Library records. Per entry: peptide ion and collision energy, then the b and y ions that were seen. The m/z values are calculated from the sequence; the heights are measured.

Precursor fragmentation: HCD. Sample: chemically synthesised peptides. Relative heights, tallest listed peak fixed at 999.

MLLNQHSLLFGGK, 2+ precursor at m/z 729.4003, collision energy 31
147.113 (210)(y1) 204.134 (290)(y2) 245.132 (999)(b2) 261.156 (819)(y3)
358.216 (180)(b3) 408.224 (719)(y4) 412.708 (10)(b7²⁺) 429.745 (60)(y8²⁺)
472.259 (90)(b4) 493.775 (50)(y9²⁺) 521.308 (310)(y5) 550.796 (340)(y10²⁺)
599.326 (60)(b10²⁺) 600.317 (70)(b5) 607.338 (629)(y11²⁺) 634.392 (190)(y6)
663.880 (240)(y12²⁺) 721.424 (609)(y7) 737.376 (140)(b6) 824.408 (150)(b7)
858.483 (699)(y8) 937.492 (180)(b8) 986.542 (170)(y9) 1050.576 (190)(b9)
1100.585 (490)(y10) 1197.645 (110)(b10) 1213.669 (310)(y11) 1254.666 (40)(b11)
1311.688 (30)(b12) 1326.753 (40)(y12)

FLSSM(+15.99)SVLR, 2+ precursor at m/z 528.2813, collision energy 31
175.119 (90)(y1) 261.160 (250)(b2) 288.203 (50)(y2) 311.173 (30)(y5²⁺)
348.192 (60)(b3) 354.689 (50)(y6²⁺) 387.271 (30)(y3) 398.205 (40)(y7²⁺)
454.747 (40)(y8²⁺) 474.303 (130)(y4) 621.339 (90)(y5) 708.371 (180)(y6)
795.403 (999)(y7) 908.487 (90)(y8)

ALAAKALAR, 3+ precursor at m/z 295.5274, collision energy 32
175.119 (490)(y1) 185.128 (190)(b2) 246.156 (110)(y2) 256.166 (40)(b3)
279.690 (90)(y5²⁺) 315.208 (40)(y6²⁺) 350.727 (40)(y7²⁺) 359.240 (270)(y3)
430.277 (999)(y4) 558.372 (270)(y5) 629.409 (110)(y6) 700.446 (40)(y7)

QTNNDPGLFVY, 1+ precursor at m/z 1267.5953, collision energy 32
230.114 (74)(b2) 281.150 (64)(y2) 428.218 (74)(y3) 458.199 (85)(b4)
573.226 (234)(b5) 695.376 (999)(y6) 727.301 (96)(b7) 840.385 (361)(b8)
987.453 (308)(b9) 1086.521 (85)(b10)

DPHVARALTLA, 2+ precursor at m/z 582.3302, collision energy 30
203.139 (90)(y2) 213.087 (20)(b2) 304.187 (20)(y3) 350.146 (100)(b3)
374.198 (20)(b7²⁺) 430.741 (30)(b8²⁺) 449.214 (20)(b4) 476.290 (999)(y9²⁺)
481.264 (140)(b9²⁺) 524.817 (879)(y10²⁺) 537.806 (50)(b10²⁺) 644.409 (30)(y6)
715.446 (280)(y7) 747.390 (10)(b7) 814.515 (320)(y8) 860.474 (30)(b8)
951.573 (70)(y9) 961.521 (40)(b9)

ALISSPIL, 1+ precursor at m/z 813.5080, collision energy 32
185.128 (270)(b2) 245.186 (110)(y2) 298.213 (180)(b3) 342.239 (999)(y3)
385.245 (40)(b4) 429.271 (180)(y4) 472.277 (30)(b5) 516.303 (20)(y5)
569.329 (50)(b6) 629.387 (20)(y6) 682.413 (30)(b7)

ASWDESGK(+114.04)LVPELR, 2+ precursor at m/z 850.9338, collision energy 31
159.076 (20)(b2) 175.119 (70)(y1) 288.203 (170)(y2) 417.246 (30)(y3)
460.183 (60)(b4) 513.309 (10)(y8²⁺) 514.298 (999)(y4) 556.825 (10)(y9²⁺)
589.225 (20)(b5) 613.367 (220)(y5) 676.257 (20)(b6) 678.859 (20)(y11²⁺)
726.451 (200)(y6) 733.279 (10)(b7) 763.878 (10)(b13²⁺) 771.899 (60)(y12²⁺)
968.589 (60)(y7) 975.417 (40)(b8) 1025.610 (190)(y8) 1088.501 (50)(b9)
1112.642 (220)(y9) 1187.569 (90)(b10) 1241.685 (80)(y10) 1356.712 (90)(y11)

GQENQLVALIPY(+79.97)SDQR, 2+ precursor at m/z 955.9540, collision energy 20
303.178 (20)(y2) 505.237 (10)(y4) 557.231 (20)(b5) 670.315 (60)(b6)
769.384 (130)(b7) 798.893 (20)(y13²⁺) 840.421 (80)(b8) 845.319 (999)(y6)
953.505 (220)(b9) 958.403 (300)(y7) 1066.589 (579)(b10) 1071.487 (130)(y8)
1142.524 (280)(y9) 1241.593 (110)(y10) 1354.677 (40)(y11)

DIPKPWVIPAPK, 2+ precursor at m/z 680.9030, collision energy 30
147.113 (60)(y1) 229.118 (50)(b2) 244.166 (380)(y2) 315.203 (30)(y3)
326.171 (20)(b3) 412.255 (380)(y4) 454.266 (420)(b4) 518.321 (90)(y9²⁺)
523.805 (20)(b9²⁺) 525.340 (80)(y5) 566.847 (599)(y10²⁺) 623.390 (110)(y11²⁺)
624.408 (60)(y6) 810.487 (50)(y7) 836.466 (30)(b7) 907.540 (999)(y8)
949.551 (60)(b8) 1035.635 (70)(y9) 1117.641 (70)(b10) 1132.688 (200)(y10)

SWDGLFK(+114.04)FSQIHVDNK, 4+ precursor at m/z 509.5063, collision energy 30
147.113 (200)(y1) 261.156 (859)(y2) 274.119 (549)(b2) 306.659 (60)(y5²⁺)
363.201 (50)(y6²⁺) 376.183 (210)(y3) 389.146 (110)(b3) 443.902 (90)(y10³⁺)
446.167 (130)(b4) 470.746 (360)(y8²⁺) 475.251 (220)(y4) 492.925 (410)(y11³⁺)
530.619 (130)(y12³⁺) 544.280 (999)(y9²⁺) 549.626 (70)(y13³⁺) 559.251 (70)(b5)
587.969 (210)(y14³⁺) 612.310 (470)(y5) 665.349 (440)(y10²⁺) 725.394 (140)(y6)
738.883 (490)(y11²⁺) 853.453 (120)(y7) 940.485 (140)(y8) 1087.553 (150)(y9)

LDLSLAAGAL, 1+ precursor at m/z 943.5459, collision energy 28
132.102 (34)(y1) 203.139 (86)(y2) 229.118 (224)(b2) 260.160 (103)(y3)
331.198 (190)(y4) 342.202 (327)(b3) 402.235 (448)(y5) 429.234 (999)(b4)
515.319 (224)(y6) 542.318 (482)(b5) 602.351 (86)(y7) 613.356 (896)(b6)
684.393 (586)(b7) 715.435 (52)(y8) 741.414 (689)(b8) 812.451 (603)(b9)

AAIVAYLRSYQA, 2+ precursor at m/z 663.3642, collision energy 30
143.081 (100)(b2) 218.114 (90)(y2) 256.166 (739)(b3) 355.234 (240)(b4)
426.271 (80)(b5) 589.334 (40)(b6) 624.310 (180)(y5) 702.419 (20)(b7)
737.394 (280)(y6) 858.520 (70)(b8) 900.457 (669)(y7) 945.552 (70)(b9)
971.495 (999)(y8) 1070.563 (589)(y9) 1108.615 (160)(b10) 1183.647 (50)(y10)

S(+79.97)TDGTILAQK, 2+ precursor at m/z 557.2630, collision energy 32
147.113 (549)(y1) 275.171 (200)(y2) 346.208 (569)(y3) 365.727 (40)(y7²⁺)
459.293 (490)(y4) 572.377 (420)(y5) 673.424 (220)(y6) 730.446 (999)(y7)
845.473 (509)(y8) 946.520 (80)(y9) 967.413 (60)(b9)

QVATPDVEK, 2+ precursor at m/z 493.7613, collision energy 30
147.113 (140)(y1) 228.134 (80)(b2) 276.155 (80)(y2) 294.155 (130)(y5²⁺)
299.171 (20)(b3) 344.679 (60)(y6²⁺) 375.224 (150)(y3) 490.251 (40)(y4)
587.304 (999)(y5) 688.351 (200)(y6) 759.388 (599)(y7) 858.457 (50)(y8)